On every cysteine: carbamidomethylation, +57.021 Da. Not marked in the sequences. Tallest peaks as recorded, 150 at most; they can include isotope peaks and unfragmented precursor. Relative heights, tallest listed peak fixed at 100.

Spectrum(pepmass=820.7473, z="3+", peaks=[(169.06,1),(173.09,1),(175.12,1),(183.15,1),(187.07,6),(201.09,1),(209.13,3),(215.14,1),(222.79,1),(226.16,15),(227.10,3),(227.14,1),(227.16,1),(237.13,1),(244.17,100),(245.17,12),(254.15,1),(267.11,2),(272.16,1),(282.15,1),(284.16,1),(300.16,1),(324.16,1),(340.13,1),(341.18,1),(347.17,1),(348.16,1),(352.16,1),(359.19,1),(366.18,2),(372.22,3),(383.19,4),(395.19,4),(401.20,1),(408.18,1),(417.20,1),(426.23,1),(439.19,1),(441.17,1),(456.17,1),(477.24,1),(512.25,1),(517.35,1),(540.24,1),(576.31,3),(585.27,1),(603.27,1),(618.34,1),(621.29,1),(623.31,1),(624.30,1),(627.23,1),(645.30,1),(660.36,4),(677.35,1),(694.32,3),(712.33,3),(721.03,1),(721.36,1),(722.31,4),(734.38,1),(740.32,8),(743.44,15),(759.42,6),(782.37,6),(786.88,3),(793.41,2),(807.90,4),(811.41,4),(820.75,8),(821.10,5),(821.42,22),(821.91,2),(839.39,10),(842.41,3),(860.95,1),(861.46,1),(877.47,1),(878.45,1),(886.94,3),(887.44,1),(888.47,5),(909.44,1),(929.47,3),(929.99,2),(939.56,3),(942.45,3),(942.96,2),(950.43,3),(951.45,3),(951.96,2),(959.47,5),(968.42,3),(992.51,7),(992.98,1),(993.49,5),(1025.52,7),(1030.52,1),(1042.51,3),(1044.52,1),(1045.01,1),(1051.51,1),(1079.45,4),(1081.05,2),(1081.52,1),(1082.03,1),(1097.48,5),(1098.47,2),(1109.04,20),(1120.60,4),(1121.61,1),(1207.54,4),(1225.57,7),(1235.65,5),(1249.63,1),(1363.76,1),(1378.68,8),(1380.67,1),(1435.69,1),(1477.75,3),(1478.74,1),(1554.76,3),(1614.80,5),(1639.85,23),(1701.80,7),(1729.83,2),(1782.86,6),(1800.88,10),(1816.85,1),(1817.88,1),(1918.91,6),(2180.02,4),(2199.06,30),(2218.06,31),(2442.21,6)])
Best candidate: EGITSDHVEEKPLHEVTTVDPK
Posterior probability: 0.99
Mods: none | Elemental formula: C106H170N28O39 | Explained intensity: 62% | Cleavages seen: 16 of 21 | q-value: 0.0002 | Order not fixed by the main ion series: E1-G2, S5-D6, P12-L13, T18-V19, P21-K22
Matched peaks:
169.06,b2-H2O
187.07,b2
215.14,internal-IT
226.16,y2-H2O
227.14,y2-NH3
227.16,y2-H2O M+1
237.13,internal-HV
244.17,y2
245.17,y2 M+1
267.11,internal-HE
272.16,a3
282.15,b3-H2O
300.16,b3
340.13,internal-SDH
341.18,y3-H2O
352.16,internal-DHV
359.19,y3
366.18,internal-HVE
383.19,b4-H2O
401.20,b4
417.20,internal-ITSD
439.19,internal-SDHV
441.17,internal-TSDH
477.24,internal-PLHE
540.24,b10-H2O(2+)
576.31,internal-PLHEV
603.27,b6
618.34,y11(2+)
660.36,y6
712.33,a7
721.03,y19(3+)
721.36,y19(3+) M+1
722.31,b7-H2O
740.32,b7
759.42,y7
786.88,b14(2+)
811.41,y14(2+)
820.75,precursor(3+)
839.39,b8
842.41,b15-H2O(2+)
860.95,y15(2+)
888.47,y8
929.47,y16(2+)
942.45,b17-H2O(2+)
950.43,b9-H2O
951.45,b17(2+)
968.42,b9
992.98,b18-H2O(2+)
993.49,b18-NH3(2+)
1025.52,y9
1030.52,y18(2+)
1042.51,b19-H2O(2+)
1051.51,b19(2+)
1079.45,b10-H2O
1081.05,y19(2+)
1097.48,b10
1109.04,b20(2+)
1120.60,y10-H2O
1207.54,b11-H2O
1225.57,b11
1235.65,y11
1363.76,y12
1435.69,b13
1554.76,b14-H2O
1701.80,b15
1782.86,b16-H2O
1800.88,b16
2199.06,b20-H2O

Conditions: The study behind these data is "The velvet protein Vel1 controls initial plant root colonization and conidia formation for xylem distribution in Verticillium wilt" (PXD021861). Taxon: Verticillium dahliae JR2. Experimental condition: strain: JR2; material: mycelium; medium: potato dextrose medium; time: 72 h growth; extract: GFP-Trap affinity pull-down. Protease for the digest: trypsin. Instrument for these spectra: Q Exactive HF. Fragment peaks have been charge-reduced to 1+ wherever their charge could be determined.